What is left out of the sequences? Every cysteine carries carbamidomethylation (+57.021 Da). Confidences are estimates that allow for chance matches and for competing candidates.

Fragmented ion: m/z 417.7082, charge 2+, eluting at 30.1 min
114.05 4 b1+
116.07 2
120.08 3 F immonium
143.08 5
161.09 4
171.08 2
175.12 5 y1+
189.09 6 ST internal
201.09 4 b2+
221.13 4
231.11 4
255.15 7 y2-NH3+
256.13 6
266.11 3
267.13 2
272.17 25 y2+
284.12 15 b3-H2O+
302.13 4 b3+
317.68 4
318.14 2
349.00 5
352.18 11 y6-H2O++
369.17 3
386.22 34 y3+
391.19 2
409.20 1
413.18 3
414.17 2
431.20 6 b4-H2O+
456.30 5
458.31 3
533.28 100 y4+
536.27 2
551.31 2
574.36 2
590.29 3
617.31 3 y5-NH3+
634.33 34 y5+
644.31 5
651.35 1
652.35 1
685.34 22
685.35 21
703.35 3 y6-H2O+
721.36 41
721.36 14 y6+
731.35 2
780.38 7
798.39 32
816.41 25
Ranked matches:
* (+42.01)-ASTFNPR, very strong, 99%
PTMs: acetylation on the N-terminus; Formula: C36H55N11O12; Mass error: -1.6 ppm; Matched intensity: 55%; Backbone bonds with an ion: 6 of 6; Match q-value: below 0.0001; Precursor neutral mass: 833.402 Da; Residues whose order the peaks leave open: none

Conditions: Proteolysis was carried out with trypsin.